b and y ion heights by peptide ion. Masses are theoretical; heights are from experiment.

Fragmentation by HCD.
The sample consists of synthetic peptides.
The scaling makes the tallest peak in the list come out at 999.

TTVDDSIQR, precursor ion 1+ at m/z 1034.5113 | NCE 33
{175.119, 289} <y1>, {203.103, 38} <b2>,
{303.178, 70} <y2>, {416.262, 45} <y3>,
{417.198, 29} <b4>, {503.294, 999} <y4>,
{532.225, 33} <b5>, {618.321, 683} <y5>,
{619.257, 73} <b6>, {732.341, 17} <b7>,
{733.348, 43} <y6>, {832.416, 18} <y7>,
{933.464, 26} <y8>

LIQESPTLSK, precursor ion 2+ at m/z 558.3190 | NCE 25
{147.113, 58} <y1>, {227.175, 899} <b2>,
{234.145, 248} <y2>, {273.168, 82} <y5^2>,
{316.684, 84} <y6^2>, {347.229, 79} <y3>,
{355.234, 269} <b3>, {445.235, 817} <y8^2>,
{448.277, 45} <y4>, {484.277, 63} <b4>,
{501.777, 237} <y9^2>, {545.329, 298} <y5>,
{571.309, 23} <b5>, {632.361, 326} <y6>,
{761.404, 459} <y7>, {769.409, 5} <b7>,
{882.493, 9} <b8>, {889.463, 999} <y8>,
{969.525, 4} <b9>, {1002.547, 49} <y9>

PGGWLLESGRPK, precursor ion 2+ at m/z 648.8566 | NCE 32
{147.113, 266} <y1>, {155.081, 307} <b2>,
{212.103, 241} <b3>, {244.166, 408} <y2>,
{337.185, 88} <y6^2>, {393.727, 104} <y7^2>,
{398.182, 339} <b4>, {450.269, 76} <y8^2>,
{457.288, 222} <y4>, {511.266, 282} <b5>,
{527.277, 80} <b10^2>, {543.309, 116} <y9^2>,
{544.320, 634} <y5>, {571.819, 129} <y10^2>,
{600.330, 154} <y11^2>, {624.350, 165} <b6>,
{673.363, 959} <y6>, {753.393, 84} <b7>,
{786.447, 999} <y7>, {899.531, 423} <y8>,
{1053.548, 82} <b10>, {1199.653, 163} <y11>

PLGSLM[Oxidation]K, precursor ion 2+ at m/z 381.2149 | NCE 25
{147.113, 140} <y1>, {211.144, 270} <b2>,
{268.166, 30} <b3>, {294.148, 97} <y2>,
{355.198, 52} <b4>, {468.282, 40} <b5>,
{551.286, 999} <y5>, {664.370, 641} <y6>

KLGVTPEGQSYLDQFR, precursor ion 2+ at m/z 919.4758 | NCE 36
{175.119, 130} <y1>, {242.186, 57} <b2>,
{299.208, 61} <b3>, {322.187, 44} <y2>,
{398.276, 81} <b4>, {450.246, 625} <y3>,
{499.324, 96} <b5>, {565.273, 101} <y4>,
{670.318, 94} <y11^2>, {678.357, 75} <y5>,
{720.841, 37} <y12^2>, {841.420, 78} <y6>,
{928.452, 184} <y7>, {1056.511, 46} <y8>,
{1113.532, 349} <y9>, {1242.575, 115} <y10>,
{1339.628, 999} <y11>, {1388.706, 10} <b13>,
{1440.675, 214} <y12>, {1539.744, 34} <y13>,
{1596.765, 95} <y14>, {1709.849, 11} <y15>

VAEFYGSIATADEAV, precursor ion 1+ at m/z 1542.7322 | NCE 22
{676.315, 209} <y7>, {754.341, 273} <b7>,
{789.399, 216} <y8>, {867.425, 788} <b8>,
{933.452, 336} <y10>, {938.462, 927} <b9>,
{1039.510, 340} <b10>, {1110.547, 426} <b11>,
{1225.573, 610} <b12>, {1354.616, 863} <b13>,
{1425.653, 999} <b14>

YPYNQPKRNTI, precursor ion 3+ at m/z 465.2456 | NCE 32
{132.102, 112} <y1>, {233.150, 100} <y2>,
{261.123, 179} <b2>, {364.724, 42} <y6^2>,
{485.775, 208} <y8^2>, {503.294, 92} <y4>,
{567.307, 753} <y9^2>, {615.833, 999} <y10^2>,
{631.389, 37} <y5>, {728.441, 681} <y6>,
{856.500, 129} <y7>, {970.543, 235} <y8>,
{1133.606, 59} <y9>

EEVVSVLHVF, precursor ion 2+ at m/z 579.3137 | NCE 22
{166.086, 56} <y1>, {259.092, 259} <b2>,
{265.155, 38} <y2>, {358.161, 198} <b3>,
{400.737, 69} <y7^2>, {402.214, 108} <y3>,
{450.271, 53} <y8^2>, {457.229, 71} <b4>,
{496.774, 40} <b9^2>, {515.298, 217} <y4>,
{544.261, 23} <b5>, {614.366, 172} <y5>,
{643.330, 10} <b6>, {701.398, 999} <y6>,
{800.466, 485} <y7>, {893.473, 30} <b8>,
{899.535, 246} <y8>, {992.541, 22} <b9>

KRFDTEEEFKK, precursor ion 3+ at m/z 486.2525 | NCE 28
{147.113, 895} <y1>, {274.153, 399} <b4^2>,
{275.208, 231} <y2>, {324.677, 158} <b5^2>,
{340.684, 74} <y5^2>, {389.198, 483} <b6^2>,
{405.206, 106} <y6^2>, {422.276, 421} <y3>,
{453.719, 264} <b7^2>, {455.729, 333} <y7^2>,
{518.241, 209} <b8^2>, {547.299, 604} <b4>,
{551.319, 523} <y4>, {664.828, 898} <y10^2>,
{680.361, 999} <y5>, {777.389, 317} <b6>,
{809.404, 231} <y6>, {906.432, 179} <b7>,
{910.452, 183} <y7>, {1035.474, 338} <b8>,
{1182.543, 284} <b9>

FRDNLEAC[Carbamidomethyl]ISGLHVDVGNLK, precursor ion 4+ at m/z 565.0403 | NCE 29
{147.113, 385} <y1>, {260.197, 133} <y2>,
{304.177, 61} <b2>, {388.190, 107} <b6^2>,
{423.709, 75} <b7^2>, {431.261, 105} <y4>,
{441.246, 160} <y8^2>, {471.250, 196} <y13^3>,
{526.298, 141} <y10^2>, {530.330, 196} <y5>,
{533.247, 421} <b4>, {538.268, 65} <b14^3>,
{569.814, 999} <y11^2>, {626.356, 617} <y12^2>,
{645.357, 169} <y6>, {646.331, 531} <b5>,
{704.349, 107} <b19^3>, {706.372, 533} <y13^2>,
{741.890, 637} <y14^2>, {744.425, 257} <y7>,
{775.373, 457} <b6>, {806.899, 78} <b14^2>,
{846.410, 266} <b7>, {881.484, 229} <y8>,
{1006.441, 110} <b8>, {1138.621, 81} <y11>

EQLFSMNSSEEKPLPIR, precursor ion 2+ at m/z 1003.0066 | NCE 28
{175.119, 203} <y1>, {258.108, 214} <b2>,
{385.256, 271} <y3>, {595.393, 999} <y5>,
{744.380, 279} <y13^2>, {874.456, 718} <y15^2>,
{938.485, 240} <y16^2>, {1155.637, 277} <y10>,
{1269.680, 322} <y11>, {1400.720, 253} <y12>,
{1487.752, 814} <y13>